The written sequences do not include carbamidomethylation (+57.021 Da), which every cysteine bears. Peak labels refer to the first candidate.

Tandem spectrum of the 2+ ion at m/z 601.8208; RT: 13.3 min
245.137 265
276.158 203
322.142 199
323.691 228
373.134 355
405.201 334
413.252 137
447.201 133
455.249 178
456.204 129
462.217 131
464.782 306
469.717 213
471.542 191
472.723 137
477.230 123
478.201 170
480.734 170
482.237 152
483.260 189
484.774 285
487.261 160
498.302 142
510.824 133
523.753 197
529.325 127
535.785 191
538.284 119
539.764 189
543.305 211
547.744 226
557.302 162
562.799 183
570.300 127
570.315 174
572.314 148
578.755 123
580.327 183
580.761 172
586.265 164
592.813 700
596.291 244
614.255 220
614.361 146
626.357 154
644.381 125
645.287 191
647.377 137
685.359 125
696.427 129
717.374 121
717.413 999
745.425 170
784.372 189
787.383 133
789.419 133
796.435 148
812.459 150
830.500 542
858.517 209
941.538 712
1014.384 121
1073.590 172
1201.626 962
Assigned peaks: y_2 +EK 276.158, y_3 +E 405.201, y_5++ +KL 323.691, y_6 +A 717.413, y_7 +I 830.500, y_9 +DQ 1073.590, b_3 +EDQ 373.134, b_6 +IAK 685.359, y_8-NH3 941.538, parent-H2O++ 592.813
First choice: EDQIAKLEEK (high)
Mods: none; Chemical formula: C51H87N13O20; Backbone bonds with an ion: 7 of 9; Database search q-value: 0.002; Peptide ends: one end was not made by the enzyme

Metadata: The sample was digested using trypsin. MS used: timsTOF Pro.